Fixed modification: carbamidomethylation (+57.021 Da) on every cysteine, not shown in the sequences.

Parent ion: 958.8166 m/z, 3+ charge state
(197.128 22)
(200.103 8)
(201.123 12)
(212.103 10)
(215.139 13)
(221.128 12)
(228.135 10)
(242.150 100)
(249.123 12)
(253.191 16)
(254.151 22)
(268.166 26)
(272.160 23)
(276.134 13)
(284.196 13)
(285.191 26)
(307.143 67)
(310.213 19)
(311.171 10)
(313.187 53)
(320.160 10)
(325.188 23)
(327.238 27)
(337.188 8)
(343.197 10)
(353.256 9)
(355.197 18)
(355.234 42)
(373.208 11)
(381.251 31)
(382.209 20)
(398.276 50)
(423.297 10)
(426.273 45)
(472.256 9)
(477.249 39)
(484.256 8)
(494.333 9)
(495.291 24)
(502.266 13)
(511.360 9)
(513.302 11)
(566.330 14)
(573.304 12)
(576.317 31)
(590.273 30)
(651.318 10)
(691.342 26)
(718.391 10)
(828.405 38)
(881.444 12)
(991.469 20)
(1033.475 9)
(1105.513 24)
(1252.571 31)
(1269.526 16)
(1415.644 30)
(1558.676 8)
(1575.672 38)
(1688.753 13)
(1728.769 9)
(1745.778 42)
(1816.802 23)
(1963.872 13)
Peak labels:
197.13	int LT-H2O
201.12	int LS
215.14	int LT
221.13	int TF-CO
242.15	b3
249.12	int TF
254.15	int ALS-H2O
272.16	int ALS
276.13	int FAG
284.20	int GLL
307.14	y2
320.16	int TFA
327.24	a4
343.20	int ALSA
355.23	b4
373.21	int SALT
398.28	a5
426.27	b5
477.25	y4
576.32	y5
691.34	y6
828.41	y7
991.47	y8
1105.51	y9
1252.57	y10
1415.64	y11
1575.67	y12
1688.75	y13
1728.77	y14-NH3
1745.78	y14
1816.80	y15
1963.87	y16
Peptide: AGLLALSALTFAGLCYFNYHDVGICK (confident)
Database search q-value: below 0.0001
Protein: Succinate dehydrogenase [ubiquinone] cytochrome b small subunit, mitochondrial (SDHD, O14521)
Protein positions: 126-151
Measured neutral mass: 2873.428 Da
Order not fixed by the main ion series: A1-L3, L6-T10, G23-I24, C25-K26

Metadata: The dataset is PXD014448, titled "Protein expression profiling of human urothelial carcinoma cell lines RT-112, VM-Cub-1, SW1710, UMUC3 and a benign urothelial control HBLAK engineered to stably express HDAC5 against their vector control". Material from Homo sapiens was analysed. Digest: trypsin. Instrument used: Q Exactive. Fragmentation used: HCD.